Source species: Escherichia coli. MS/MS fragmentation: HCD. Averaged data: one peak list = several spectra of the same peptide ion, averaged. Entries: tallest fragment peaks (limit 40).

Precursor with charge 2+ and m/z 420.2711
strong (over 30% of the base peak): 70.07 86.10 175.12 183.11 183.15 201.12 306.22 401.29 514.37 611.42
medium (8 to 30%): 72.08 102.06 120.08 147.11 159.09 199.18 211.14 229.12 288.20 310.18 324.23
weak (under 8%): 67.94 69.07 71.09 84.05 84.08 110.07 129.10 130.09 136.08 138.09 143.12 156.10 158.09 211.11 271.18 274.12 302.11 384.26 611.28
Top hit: EVPILLR
How sure: almost certain, 99%
Calculated monoisotopic mass: 838.5276 Da; Explained intensity: 82%; Cleavages seen: 5 of 6
Marked peaks:
70.07 Imm-P
72.08 Imm-V
84.05 Imm-E-H2O
86.10 Imm-L/I
102.06 a1
158.09 y1-NH3
175.12 y1
183.15 internal-PI-CO
201.12 a2
211.11 b2-H2O
211.14 internal-PI
229.12 b2
271.18 y2-NH3
288.20 y2
306.22 y5²⁺
324.23 internal-PIL
384.26 y3-NH3
401.29 y3
514.37 y4
611.42 y5